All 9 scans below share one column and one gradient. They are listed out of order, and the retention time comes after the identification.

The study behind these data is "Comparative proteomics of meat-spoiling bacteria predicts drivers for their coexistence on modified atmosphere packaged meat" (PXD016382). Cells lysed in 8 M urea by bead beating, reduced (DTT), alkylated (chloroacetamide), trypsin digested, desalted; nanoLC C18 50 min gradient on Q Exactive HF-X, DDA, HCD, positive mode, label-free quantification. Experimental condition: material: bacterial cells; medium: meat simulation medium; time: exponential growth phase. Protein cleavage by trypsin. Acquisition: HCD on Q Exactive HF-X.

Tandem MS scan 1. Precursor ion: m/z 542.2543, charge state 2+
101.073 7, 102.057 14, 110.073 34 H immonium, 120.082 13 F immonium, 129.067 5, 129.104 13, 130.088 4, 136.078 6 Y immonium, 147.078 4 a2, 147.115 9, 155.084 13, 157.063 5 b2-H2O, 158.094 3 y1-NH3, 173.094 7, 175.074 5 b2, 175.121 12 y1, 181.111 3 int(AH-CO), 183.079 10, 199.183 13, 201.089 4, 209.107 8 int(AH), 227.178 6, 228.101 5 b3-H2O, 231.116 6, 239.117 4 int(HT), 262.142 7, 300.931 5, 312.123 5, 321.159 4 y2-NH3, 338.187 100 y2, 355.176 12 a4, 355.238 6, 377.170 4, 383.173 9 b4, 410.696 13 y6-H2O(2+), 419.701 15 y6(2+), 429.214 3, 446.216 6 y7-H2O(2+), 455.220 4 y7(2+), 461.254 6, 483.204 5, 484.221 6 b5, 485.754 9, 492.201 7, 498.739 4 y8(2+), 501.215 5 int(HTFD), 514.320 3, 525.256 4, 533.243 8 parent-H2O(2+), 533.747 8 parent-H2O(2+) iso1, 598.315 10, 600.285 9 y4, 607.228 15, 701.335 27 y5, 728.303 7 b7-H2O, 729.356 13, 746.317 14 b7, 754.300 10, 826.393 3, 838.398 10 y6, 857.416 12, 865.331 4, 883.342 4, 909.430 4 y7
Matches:
- SSAHTFDYR [99%]
Likely co-fragmented peptide: ILQMHANTR, 2+, precursor 542.30. Ions: b2 227.18 | b3 355.24 | y4 461.25 | y5 598.32 | y6 729.36 | y7 857.42
RT (min): 29.3

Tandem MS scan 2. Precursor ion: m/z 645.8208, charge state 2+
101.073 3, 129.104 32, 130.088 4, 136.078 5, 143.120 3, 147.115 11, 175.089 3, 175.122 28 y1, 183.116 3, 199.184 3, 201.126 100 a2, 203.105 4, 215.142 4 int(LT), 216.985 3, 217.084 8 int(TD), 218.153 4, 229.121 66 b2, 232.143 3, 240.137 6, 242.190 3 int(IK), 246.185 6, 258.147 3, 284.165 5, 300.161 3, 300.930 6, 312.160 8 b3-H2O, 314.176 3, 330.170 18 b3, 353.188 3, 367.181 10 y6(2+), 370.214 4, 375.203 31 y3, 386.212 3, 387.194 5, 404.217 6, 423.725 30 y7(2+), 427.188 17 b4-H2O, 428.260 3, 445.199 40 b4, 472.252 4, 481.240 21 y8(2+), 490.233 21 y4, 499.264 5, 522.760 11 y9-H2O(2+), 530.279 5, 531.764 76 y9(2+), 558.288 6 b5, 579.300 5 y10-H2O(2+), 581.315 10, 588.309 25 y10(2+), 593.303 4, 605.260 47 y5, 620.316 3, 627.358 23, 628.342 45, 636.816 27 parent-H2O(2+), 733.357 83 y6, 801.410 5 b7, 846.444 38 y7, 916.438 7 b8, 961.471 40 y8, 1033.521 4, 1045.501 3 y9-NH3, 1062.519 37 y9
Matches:
- DLTDIKDDAER [99%]
RT (min): 36.8

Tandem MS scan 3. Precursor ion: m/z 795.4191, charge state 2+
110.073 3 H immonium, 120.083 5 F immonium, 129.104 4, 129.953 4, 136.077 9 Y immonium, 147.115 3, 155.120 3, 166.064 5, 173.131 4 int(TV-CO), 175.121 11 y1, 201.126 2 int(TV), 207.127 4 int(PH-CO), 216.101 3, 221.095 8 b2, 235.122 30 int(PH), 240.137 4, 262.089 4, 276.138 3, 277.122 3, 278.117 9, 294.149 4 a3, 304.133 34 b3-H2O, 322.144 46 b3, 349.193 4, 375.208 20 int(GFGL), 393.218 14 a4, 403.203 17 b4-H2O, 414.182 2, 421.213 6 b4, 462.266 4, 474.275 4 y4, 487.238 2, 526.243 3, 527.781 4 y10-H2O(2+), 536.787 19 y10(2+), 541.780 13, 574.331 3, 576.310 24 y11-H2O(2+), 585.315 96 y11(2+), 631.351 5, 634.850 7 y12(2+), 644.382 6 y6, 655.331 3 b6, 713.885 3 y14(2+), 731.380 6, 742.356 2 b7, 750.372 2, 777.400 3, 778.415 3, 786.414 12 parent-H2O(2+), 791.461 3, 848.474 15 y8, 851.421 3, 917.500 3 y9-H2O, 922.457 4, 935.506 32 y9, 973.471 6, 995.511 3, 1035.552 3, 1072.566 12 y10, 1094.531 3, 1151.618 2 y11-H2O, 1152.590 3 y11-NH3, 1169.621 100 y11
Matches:
- YGTVPHSGFGLGLER [99%]
Likely co-fragmented peptide: YNFELATGSSAAETK, 2+, precursor 794.88. Ions: y1 147.12 | b2 278.12 | y8 750.37 | y9 851.42 | y10 922.46 | y11 1035.55
RT (min): 45.0

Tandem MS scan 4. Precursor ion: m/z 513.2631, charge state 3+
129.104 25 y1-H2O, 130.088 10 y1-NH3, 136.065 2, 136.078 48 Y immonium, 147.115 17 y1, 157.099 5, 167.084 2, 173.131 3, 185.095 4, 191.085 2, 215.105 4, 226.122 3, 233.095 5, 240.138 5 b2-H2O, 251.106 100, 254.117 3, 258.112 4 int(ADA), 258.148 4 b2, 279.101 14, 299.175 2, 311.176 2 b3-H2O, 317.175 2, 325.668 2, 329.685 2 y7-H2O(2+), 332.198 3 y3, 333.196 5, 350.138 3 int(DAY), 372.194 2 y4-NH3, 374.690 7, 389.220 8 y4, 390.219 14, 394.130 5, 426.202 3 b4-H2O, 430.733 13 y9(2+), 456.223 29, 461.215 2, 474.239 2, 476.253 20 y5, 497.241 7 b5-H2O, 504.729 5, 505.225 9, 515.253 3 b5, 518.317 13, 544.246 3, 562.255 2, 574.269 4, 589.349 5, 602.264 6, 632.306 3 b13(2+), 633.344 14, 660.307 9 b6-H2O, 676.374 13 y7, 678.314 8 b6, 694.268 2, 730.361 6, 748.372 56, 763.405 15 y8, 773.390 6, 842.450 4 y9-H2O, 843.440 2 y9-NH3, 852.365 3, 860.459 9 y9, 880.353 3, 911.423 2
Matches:
- EKADAYPSSLSGGQK [99%]
Likely co-fragmented peptide: DYDDKGWK, 2+, precursor 513.74. Ions: b2 279.10 | y2 333.20 | y3 390.22 | b3 394.13 | y4 518.32 | y5 633.34 | y6 748.37 | b7 880.35
RT (min): 30.0

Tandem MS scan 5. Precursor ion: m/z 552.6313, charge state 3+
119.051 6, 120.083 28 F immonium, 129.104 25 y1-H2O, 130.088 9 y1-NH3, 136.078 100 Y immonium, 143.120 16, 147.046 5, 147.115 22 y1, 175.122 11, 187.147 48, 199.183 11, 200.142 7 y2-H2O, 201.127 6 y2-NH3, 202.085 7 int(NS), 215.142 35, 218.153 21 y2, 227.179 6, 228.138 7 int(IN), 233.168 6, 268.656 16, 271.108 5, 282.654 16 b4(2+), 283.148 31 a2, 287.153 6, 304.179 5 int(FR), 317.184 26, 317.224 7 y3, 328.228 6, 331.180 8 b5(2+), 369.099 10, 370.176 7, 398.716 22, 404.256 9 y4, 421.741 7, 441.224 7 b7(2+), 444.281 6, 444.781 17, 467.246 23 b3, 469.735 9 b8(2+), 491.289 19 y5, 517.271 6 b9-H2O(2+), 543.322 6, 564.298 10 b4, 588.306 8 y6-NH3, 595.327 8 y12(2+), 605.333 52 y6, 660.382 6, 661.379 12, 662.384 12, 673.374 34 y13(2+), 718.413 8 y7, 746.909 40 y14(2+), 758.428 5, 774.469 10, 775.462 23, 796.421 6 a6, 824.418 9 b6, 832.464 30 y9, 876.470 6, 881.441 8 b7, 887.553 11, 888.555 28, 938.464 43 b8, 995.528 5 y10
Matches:
- YFRPPYGGINSSVAK [99%]
RT (min): 41.0

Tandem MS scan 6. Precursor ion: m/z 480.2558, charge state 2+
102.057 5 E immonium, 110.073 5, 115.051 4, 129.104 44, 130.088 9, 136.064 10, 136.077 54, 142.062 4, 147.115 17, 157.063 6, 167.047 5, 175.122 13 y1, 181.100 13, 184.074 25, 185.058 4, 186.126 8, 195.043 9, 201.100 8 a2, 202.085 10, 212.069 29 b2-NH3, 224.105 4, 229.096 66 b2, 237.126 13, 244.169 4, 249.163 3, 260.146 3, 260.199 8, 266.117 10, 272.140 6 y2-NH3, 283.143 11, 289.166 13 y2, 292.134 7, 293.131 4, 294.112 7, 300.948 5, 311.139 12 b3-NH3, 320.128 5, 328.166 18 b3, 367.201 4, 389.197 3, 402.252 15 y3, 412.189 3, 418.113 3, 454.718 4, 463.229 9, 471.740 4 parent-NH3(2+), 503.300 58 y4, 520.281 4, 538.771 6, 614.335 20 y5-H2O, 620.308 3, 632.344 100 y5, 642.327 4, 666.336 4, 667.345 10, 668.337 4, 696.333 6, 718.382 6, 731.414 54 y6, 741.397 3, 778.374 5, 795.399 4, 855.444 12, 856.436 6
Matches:
- NNVETLNR [99%]
RT (min): 27.1

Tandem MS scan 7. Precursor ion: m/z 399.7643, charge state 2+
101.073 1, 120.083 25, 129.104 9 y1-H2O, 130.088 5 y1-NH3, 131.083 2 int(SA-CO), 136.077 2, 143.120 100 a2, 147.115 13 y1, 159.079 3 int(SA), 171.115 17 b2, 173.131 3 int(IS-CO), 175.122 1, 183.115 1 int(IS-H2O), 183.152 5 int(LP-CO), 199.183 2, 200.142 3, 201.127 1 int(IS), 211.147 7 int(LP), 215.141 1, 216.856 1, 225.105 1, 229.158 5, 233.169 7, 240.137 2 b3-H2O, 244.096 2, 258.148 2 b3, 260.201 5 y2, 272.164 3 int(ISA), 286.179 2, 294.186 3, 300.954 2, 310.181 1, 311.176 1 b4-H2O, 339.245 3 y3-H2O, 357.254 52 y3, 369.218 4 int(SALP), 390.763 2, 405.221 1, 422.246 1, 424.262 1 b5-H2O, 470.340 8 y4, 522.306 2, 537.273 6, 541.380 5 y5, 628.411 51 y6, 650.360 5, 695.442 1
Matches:
- GISALPLK [99%]
RT (min): 43.9

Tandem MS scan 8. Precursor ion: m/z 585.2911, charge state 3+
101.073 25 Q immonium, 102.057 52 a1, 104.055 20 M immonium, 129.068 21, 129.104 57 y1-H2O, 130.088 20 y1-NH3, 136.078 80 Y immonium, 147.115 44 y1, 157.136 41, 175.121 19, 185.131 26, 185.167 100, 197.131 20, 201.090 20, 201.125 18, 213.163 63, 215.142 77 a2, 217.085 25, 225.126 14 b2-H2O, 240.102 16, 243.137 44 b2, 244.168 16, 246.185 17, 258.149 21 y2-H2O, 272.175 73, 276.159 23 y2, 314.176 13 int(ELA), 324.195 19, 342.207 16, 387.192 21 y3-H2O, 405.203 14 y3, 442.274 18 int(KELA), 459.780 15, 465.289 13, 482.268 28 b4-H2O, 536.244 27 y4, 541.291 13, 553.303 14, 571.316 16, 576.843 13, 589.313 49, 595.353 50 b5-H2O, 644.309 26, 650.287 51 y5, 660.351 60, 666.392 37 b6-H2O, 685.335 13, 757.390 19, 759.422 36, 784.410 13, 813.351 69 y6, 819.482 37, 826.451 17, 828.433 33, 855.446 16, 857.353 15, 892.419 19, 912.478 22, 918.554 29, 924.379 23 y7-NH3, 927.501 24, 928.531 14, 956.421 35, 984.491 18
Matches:
- EIKELAEQYNMEEK [99%]
Likely co-fragmented peptide: ELVAIEQDPR, 2+, precursor 585.32. Ions: y1 175.12 | y2 272.18 | b3 342.21 | y5 644.31 | y6 757.39 | y7 828.43 | y8 927.50
RT (min): 40.3

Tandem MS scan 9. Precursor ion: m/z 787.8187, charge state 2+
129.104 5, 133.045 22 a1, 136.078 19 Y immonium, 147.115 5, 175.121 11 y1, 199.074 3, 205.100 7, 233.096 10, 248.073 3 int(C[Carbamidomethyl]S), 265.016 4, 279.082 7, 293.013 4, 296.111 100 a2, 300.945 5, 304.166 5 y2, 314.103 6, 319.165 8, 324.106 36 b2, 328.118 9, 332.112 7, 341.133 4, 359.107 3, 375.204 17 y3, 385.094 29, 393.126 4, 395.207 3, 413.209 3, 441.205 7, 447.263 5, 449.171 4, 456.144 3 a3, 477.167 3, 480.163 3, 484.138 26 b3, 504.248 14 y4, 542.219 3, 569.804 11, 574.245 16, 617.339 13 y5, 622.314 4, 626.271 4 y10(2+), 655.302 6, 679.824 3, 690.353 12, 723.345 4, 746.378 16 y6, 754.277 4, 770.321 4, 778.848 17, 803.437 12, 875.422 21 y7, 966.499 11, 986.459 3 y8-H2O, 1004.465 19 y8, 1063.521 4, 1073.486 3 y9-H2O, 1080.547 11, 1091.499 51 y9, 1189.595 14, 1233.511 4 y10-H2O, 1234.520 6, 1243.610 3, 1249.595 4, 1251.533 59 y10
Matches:
- C[Carbamidomethyl]YC[Carbamidomethyl]SEEELEAER [99%]
RT (min): 35.1